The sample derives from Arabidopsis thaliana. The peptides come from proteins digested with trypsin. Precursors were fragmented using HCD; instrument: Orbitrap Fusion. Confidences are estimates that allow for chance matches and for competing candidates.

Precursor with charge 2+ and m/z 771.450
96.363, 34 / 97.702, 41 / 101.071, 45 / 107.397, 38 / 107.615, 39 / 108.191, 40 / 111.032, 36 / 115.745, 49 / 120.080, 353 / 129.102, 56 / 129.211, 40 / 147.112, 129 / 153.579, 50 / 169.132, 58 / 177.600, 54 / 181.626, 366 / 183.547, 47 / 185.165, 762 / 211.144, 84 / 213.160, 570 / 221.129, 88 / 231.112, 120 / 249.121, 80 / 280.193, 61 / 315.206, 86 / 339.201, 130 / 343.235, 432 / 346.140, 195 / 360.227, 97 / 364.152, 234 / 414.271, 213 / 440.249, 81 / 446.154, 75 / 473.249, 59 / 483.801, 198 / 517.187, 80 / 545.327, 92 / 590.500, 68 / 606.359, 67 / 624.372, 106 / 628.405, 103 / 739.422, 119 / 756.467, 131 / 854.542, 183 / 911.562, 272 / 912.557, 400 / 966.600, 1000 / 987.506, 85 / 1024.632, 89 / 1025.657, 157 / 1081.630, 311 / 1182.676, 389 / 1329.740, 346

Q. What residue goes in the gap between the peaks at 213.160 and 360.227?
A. The observed gap, 147.067, agrees with the residue mass of phenylalanine (F), 147.068.

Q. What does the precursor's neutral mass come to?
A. A neutral mass of 1540.885 Da follows from (m/z − 1.00728) × 2.

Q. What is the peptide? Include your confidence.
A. LVFTDPIQTLAPVK [99%]

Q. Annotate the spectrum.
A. 147.112 = y1, 343.235 = y3, 414.271 = y4, 628.405 = y6, 756.467 = y7, 966.600 = y9, 483.801 = y9²⁺, 1081.630 = y10, 1182.676 = y11, 1329.740 = y12, 213.160 = b2, 360.227 = b3, 129.102 = y1-H2O, 185.165 = a2, 211.144 = internal-PI, 221.129 = internal-FT-CO, 231.112 = internal-FT-H2O, 249.121 = internal-FT, 339.201 = internal-PIQ, 346.140 = internal-FTD-H2O, 364.152 = internal-FTD, 440.249 = internal-PIQT, 624.372 = internal-PIQTLA, 101.071 = imm. Q, 120.080 = imm. F
Another precursor seems to contribute: DSQDALGPLVDVALK (2+), giving 446.154 = b4, 517.187 = b5, 545.327 = y5, 911.562 = y9